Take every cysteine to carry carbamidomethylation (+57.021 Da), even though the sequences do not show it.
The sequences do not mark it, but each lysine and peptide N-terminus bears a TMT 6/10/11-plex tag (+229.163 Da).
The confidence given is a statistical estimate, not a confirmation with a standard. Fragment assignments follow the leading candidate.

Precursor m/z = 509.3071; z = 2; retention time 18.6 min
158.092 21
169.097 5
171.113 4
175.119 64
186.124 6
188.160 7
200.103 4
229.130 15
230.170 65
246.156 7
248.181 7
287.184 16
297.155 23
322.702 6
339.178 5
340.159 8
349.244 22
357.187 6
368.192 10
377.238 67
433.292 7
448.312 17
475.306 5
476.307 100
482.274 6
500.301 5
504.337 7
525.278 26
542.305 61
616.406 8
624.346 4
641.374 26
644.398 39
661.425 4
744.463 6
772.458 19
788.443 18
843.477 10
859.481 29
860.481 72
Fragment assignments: y1-NH3+ = 158.092 | PA internal = 169.097 | y1+ = 175.119 | AQ internal = 200.103 | y2-NH3+ = 229.130 | cleaved tag = 230.170 | y2+ = 246.156 | PAQ internal = 297.155 | a1+ = 349.244 | y3-NH3+ = 357.187 | PAQA internal = 368.192 | b1+ = 377.238 | a2+ = 448.312 | b2+ = 476.307 | precursor-H2O++ = 500.301 | y5-NH3+ = 525.278 | y5+ = 542.305 | a4+ = 616.406 | y6-NH3+ = 624.346 | y6+ = 641.374 | b4+ = 644.398 | a5+ = 744.463 | b5+ = 772.458
Assignment: FVPAQAR (confidence 99%)
Mods: only the fixed ones; Calculated monoisotopic mass: 1016.5970 Da; Precursor mass error: +2.6 ppm; Explained intensity: 74%; Bond coverage: 5 of 6; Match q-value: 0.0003; Order not shown by the fragments: P3-A4

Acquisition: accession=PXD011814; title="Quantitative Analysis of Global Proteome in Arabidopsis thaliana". Biological source: Arabidopsis thaliana. Experimental condition: material: seedling. The peptides result from digestion with trypsin. Instrument: Q Exactive; fragmentation: HCD.